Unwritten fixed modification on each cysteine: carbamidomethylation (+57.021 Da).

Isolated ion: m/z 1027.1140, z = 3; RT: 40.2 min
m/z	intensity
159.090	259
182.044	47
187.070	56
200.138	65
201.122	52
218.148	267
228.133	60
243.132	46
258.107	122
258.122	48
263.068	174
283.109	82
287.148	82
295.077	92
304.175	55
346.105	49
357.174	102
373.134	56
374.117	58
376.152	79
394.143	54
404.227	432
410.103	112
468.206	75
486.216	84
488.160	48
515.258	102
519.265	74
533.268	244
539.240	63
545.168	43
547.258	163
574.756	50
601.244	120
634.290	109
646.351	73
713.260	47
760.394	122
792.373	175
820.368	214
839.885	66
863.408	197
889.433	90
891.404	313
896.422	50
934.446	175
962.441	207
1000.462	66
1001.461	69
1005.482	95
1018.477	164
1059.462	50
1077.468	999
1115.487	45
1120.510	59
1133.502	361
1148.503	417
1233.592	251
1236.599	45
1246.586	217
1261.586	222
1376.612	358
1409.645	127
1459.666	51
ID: FRNESWAADALDM[+15.9949]M[+15.9949]YLDEENLEWAK
How sure: 0.99
Lower-ranked matches: none
Mods: oxidation on M13 and oxidation on M14
Chemical formula: C135H195N33O46S2
Error: -5.6 ppm
Matched intensity: 90%
Cleavages seen: 20 of 24
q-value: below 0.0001
Source protein: PhnA protein-like protein (Fjoh_4456, A5FBG1)
Protein's organism: Flavobacterium johnsoniae
Order not shown by the fragments: F1-R2, N3-E4, A24-K25
Ions assigned:
| m/z | ion |
|---|---|
| 159.090 | imm(W) |
| 187.070 | int. AD |
| 200.138 | y2-18 |
| 201.122 | y2-17 |
| 218.148 | y2 |
| 228.133 | int. NL |
| 243.132 | int. LE |
| 258.107 | int. AAD |
| 258.122 | int. WA |
| 263.068 | int. DM[+15.9949] |
| 287.148 | b2-17 |
| 295.077 | int. M[+15.9949]M[+15.9949] |
| 304.175 | b2 |
| 357.174 | int. ENL |
| 373.134 | int. EEN |
| 374.117 | int. DEE |
| 376.152 | int. LDM[+15.9949] |
| 404.227 | y3 |
| 410.103 | int. DM[+15.9949]M[+15.9949] |
| 486.216 | int. EENL |
| 488.160 | int. DEEN |
| 515.258 | y4-18 |
| 519.265 | a4 |
| 533.268 | y4 |
| 539.240 | b9(2+) |
| 547.258 | b4 |
| 574.756 | b10(2+) |
| 634.290 | b5 |
| 646.351 | y5 |
| 760.394 | y6 |
| 792.373 | a6 |
| 820.368 | b6 |
| 863.408 | a7 |
| 889.433 | y7 |
| 891.404 | b7 |
| 934.446 | a8 |
| 962.441 | b8 |
| 1000.462 | y8-18 |
| 1001.461 | y8-18 iso1 |
| 1018.477 | y8 |
| 1077.468 | b9 |
| 1115.487 | y9-18 |
| 1120.510 | a10 |
| 1133.502 | y9 |
| 1148.503 | b10 |
| 1233.592 | a11 |
| 1246.586 | y10 |
| 1261.586 | b11 |
| 1376.612 | b12 |
| 1409.645 | y11 |

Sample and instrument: The biological source of the sample is Flavobacterium johnsoniae UW101. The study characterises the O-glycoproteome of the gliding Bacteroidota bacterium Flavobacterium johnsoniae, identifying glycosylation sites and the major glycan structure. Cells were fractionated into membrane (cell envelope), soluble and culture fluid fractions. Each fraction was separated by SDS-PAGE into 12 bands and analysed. Sample conditions: strain: UW101; material: soluble fraction; extract: SDS-PAGE gel bands, trypsin digest. The proteins underwent trypsin digestion. These spectra were measured on Orbitrap Fusion Lumos.